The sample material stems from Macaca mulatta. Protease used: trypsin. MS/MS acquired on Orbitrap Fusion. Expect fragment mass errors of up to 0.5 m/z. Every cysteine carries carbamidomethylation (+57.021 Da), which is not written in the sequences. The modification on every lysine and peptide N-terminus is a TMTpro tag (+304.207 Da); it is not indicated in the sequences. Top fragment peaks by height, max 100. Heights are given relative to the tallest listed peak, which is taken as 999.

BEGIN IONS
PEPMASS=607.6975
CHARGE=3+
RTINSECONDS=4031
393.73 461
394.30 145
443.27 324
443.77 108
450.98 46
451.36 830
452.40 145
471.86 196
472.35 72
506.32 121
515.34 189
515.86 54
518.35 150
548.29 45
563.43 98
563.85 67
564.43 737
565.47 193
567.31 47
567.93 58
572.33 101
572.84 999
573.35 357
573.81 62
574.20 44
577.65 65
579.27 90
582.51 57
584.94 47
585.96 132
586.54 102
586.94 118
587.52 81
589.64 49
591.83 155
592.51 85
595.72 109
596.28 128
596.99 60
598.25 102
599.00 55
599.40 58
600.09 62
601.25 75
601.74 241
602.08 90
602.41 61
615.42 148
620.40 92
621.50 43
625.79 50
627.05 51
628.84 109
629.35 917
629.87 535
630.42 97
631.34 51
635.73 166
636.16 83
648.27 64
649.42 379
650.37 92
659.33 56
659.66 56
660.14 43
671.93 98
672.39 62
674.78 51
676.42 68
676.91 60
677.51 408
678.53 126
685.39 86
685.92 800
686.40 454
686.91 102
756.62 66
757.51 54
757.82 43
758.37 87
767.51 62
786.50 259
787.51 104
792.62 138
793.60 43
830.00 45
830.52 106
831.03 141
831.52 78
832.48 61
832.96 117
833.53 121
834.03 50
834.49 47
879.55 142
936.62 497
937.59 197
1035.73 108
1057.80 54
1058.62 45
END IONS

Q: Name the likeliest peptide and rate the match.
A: GSSLHVGSDLLK - 99%

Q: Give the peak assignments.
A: b5 2+ (393.73), b6 2+ (443.27), y1 (451.36), y1 isotope (452.40), b7 2+ (471.86), b8-H2O 2+ (506.32), b8 2+ (515.34), y7 2+ or b3-H2O (518.35), y2 (564.43), y2 isotope (565.47), b9 2+ (572.84), parent-H2O 3+ (601.74), b10-H2O 2+ (620.40), b10 2+ (629.35), b4 (649.42), b4 isotope (650.37), y3 (677.51), y3 isotope (678.53), b11 2+ (685.92), b5 (786.50), b5 isotope (787.51), y4 (792.62), y4 isotope (793.60), y5 (879.55), y6 (936.62), y6 isotope (937.59), y7 (1035.73)

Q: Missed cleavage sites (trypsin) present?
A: Missed sites: 0.